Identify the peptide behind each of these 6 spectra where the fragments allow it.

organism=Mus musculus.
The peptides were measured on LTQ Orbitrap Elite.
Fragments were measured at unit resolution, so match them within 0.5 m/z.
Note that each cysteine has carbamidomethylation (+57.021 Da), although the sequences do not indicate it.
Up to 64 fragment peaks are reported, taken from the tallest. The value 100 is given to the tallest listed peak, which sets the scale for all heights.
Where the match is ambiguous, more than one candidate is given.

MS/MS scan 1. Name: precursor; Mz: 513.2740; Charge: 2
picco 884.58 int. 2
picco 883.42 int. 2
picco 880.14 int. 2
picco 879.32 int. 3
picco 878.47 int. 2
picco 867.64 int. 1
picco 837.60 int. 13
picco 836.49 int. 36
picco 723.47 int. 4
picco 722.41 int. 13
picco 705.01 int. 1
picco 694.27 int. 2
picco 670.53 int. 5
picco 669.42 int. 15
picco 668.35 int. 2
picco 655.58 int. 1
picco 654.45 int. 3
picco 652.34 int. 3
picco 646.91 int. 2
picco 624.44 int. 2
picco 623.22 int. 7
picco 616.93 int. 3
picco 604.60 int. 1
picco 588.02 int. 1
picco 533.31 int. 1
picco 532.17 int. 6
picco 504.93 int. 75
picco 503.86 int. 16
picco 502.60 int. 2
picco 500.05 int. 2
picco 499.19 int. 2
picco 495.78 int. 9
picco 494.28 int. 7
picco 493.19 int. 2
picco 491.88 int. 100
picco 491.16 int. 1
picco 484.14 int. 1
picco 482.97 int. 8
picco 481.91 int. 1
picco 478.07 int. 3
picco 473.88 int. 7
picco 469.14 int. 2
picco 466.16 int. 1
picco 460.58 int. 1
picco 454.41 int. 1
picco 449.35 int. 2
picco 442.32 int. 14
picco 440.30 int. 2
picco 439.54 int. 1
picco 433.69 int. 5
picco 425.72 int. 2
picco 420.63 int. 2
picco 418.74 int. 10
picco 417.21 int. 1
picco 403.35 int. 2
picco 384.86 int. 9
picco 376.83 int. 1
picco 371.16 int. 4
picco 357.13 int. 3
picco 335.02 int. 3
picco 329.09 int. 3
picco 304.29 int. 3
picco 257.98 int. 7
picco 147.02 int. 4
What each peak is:
y1 +K	147.02
b3 +[Acetyl]-VTK	371.16
b4 +A	442.32
b8	879.32
precursor-H2O^2+	503.86
b8 isotope	880.14
Potential peptides:
1) [Acetyl]-VTKAAGT[Phospho]KK (about even, 55%)
2) [Acetyl]-VT[Phospho]KAAGTKK (less likely, 30%)
3) something else (less likely, 15%)

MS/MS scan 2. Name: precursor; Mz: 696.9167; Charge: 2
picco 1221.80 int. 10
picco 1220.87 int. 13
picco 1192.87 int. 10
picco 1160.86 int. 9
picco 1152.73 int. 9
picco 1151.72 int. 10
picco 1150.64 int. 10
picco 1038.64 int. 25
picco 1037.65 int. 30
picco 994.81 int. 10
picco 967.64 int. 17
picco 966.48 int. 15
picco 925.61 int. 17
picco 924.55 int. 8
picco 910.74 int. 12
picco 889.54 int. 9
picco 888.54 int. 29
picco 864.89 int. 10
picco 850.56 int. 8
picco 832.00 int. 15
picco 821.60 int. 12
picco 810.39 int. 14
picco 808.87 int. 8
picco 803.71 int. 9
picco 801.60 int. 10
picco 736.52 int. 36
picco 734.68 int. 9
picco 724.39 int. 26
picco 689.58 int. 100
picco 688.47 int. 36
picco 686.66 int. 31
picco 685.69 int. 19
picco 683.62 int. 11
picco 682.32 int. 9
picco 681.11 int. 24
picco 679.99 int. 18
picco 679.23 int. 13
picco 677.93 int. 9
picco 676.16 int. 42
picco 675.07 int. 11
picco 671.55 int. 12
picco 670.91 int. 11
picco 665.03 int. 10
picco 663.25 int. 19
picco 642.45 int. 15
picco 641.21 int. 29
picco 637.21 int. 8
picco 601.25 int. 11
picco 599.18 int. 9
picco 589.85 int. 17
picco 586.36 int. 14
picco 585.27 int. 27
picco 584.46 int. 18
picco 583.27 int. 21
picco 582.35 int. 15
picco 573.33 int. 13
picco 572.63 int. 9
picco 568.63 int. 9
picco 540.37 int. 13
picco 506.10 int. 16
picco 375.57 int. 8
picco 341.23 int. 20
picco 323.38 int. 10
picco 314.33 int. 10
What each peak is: none made
Potential peptides: none found

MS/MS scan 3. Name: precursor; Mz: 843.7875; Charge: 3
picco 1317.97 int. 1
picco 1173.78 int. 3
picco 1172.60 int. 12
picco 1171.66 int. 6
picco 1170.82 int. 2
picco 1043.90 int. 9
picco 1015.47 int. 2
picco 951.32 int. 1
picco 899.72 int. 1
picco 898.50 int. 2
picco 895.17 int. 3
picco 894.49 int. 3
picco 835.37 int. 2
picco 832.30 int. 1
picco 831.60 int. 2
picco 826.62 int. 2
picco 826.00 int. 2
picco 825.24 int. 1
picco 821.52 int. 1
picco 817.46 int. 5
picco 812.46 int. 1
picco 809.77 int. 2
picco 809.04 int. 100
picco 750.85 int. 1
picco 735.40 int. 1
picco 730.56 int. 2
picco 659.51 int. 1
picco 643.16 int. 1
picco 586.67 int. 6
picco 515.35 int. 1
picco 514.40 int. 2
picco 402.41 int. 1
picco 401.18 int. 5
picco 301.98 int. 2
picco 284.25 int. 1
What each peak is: none made
Potential peptides: not identified

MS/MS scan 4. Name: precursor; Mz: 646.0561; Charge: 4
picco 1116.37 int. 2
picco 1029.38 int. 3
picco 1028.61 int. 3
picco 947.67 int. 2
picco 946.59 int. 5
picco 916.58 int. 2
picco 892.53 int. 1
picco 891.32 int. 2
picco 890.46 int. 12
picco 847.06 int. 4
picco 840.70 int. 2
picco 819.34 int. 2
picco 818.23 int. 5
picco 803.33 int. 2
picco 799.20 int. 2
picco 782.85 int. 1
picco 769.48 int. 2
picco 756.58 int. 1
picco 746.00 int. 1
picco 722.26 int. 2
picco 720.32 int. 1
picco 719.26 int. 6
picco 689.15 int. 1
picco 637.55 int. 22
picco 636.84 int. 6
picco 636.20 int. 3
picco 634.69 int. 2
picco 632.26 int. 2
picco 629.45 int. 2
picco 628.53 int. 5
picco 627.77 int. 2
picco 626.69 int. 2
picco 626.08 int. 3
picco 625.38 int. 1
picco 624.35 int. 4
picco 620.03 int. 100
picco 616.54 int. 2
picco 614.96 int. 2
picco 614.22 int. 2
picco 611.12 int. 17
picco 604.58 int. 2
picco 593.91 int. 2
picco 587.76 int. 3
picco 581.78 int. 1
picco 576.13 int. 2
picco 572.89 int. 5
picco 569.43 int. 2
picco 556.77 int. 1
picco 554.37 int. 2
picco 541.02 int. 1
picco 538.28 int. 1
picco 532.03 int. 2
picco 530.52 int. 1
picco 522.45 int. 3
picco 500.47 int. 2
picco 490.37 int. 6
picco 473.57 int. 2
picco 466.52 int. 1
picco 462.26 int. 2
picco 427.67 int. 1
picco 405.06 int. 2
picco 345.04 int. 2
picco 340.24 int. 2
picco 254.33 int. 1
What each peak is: none made
Potential peptides: none found

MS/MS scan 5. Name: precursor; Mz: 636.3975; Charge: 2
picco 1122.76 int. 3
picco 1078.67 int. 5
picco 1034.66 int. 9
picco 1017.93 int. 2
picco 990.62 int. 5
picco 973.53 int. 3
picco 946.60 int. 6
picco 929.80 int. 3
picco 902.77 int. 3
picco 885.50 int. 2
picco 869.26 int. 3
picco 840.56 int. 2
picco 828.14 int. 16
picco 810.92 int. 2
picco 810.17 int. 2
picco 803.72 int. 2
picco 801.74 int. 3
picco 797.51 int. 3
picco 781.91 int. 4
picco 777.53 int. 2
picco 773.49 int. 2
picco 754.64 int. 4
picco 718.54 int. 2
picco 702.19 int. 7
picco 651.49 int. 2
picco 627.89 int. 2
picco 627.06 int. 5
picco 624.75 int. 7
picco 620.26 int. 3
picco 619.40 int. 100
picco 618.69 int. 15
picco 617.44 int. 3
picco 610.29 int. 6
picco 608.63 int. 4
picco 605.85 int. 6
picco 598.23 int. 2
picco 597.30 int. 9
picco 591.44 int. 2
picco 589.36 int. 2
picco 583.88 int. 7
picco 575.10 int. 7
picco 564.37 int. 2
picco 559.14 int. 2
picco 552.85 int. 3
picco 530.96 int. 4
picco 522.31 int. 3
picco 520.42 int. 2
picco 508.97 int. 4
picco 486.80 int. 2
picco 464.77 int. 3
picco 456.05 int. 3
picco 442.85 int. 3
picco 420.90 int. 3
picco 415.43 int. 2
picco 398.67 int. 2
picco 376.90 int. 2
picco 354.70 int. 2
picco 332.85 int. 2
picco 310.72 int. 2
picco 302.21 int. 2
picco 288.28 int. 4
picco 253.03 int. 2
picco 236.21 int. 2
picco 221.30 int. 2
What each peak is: none made
Potential peptides: unassigned

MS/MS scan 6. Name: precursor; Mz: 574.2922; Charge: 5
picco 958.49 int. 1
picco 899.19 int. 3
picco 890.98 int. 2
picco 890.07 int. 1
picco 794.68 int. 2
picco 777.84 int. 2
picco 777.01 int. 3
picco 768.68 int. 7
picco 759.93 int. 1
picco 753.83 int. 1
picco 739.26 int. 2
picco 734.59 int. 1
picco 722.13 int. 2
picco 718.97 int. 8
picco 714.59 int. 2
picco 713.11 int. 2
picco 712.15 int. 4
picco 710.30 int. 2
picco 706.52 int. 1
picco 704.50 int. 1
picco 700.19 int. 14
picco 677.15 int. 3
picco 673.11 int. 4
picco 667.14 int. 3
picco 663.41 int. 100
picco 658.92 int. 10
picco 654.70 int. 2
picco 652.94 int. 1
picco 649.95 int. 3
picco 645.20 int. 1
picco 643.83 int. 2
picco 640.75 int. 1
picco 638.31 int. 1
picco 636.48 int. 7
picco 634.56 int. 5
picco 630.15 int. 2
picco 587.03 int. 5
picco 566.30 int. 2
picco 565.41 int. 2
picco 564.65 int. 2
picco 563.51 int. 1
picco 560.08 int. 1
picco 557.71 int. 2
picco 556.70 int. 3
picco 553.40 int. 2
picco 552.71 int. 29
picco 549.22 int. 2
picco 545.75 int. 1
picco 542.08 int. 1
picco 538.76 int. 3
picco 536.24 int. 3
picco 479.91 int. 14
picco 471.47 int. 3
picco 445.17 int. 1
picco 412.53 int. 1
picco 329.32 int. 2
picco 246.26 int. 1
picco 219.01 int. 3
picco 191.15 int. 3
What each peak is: none made
Potential peptides: none found